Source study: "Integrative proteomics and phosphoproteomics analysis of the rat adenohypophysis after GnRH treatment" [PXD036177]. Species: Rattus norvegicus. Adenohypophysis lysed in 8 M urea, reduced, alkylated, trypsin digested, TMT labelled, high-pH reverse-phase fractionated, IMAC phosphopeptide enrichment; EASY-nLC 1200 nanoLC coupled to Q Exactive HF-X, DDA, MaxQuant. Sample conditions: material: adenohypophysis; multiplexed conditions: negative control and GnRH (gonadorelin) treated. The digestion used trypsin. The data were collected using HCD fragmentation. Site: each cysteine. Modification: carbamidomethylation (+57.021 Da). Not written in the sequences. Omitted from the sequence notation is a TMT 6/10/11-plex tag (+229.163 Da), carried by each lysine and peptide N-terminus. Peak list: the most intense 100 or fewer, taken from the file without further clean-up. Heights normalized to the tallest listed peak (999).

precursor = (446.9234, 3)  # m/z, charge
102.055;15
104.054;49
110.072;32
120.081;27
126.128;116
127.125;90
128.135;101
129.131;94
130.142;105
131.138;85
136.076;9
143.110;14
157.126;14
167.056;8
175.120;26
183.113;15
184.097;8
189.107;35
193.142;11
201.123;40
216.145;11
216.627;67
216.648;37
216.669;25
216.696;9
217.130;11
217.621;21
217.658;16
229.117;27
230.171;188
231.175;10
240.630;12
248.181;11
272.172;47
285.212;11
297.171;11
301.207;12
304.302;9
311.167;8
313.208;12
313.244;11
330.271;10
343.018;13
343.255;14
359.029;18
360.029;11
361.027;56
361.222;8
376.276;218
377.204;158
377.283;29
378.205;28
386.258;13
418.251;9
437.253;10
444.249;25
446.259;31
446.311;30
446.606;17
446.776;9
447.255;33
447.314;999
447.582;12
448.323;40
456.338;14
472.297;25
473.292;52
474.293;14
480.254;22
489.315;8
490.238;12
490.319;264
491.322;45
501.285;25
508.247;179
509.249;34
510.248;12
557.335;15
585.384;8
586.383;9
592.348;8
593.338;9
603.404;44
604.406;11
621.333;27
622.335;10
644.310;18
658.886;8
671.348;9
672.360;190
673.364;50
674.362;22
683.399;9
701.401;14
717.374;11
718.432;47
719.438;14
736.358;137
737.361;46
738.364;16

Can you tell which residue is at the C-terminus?
Lysine, written K.

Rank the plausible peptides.
#1 M(+15.99)MLDLNK	99%

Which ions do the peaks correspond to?
y(1)	376.276
y(2)	490.319
y(3)	603.404
y(4)	718.432
b(1)	377.204
b(2)	508.247
b(3)	621.333
b(4)	736.358
y(2)-NH3	473.292
y(3)-NH3	586.383
y(4)-NH3	701.401
b(2)-CH4SO	444.249
b(2)-H2O	490.238
b(3)-CH4SO	557.335
b(4)-CH4SO	672.360
a(2)	480.254
a(3)	593.338
LD-CO internal	201.123
LD internal	229.117
Imm-M	104.054
whole tag	230.171
reporter	126.128
reporter	127.125
reporter	128.135
reporter	129.131
reporter	130.142
reporter	131.138
whole tag isotope	231.175
y(1) isotope	377.283
b(1) isotope	378.205
y(2)-NH3 isotope	474.293
y(2) isotope	491.322
b(2) isotope	509.249
b(2) 2nd isotope	510.248
y(3) isotope	604.406
b(3) isotope	622.335
b(4)-CH4SO isotope	673.364
b(4)-CH4SO 2nd isotope	674.362
y(4) isotope	719.438
b(4) isotope	737.361
b(4) 2nd isotope	738.364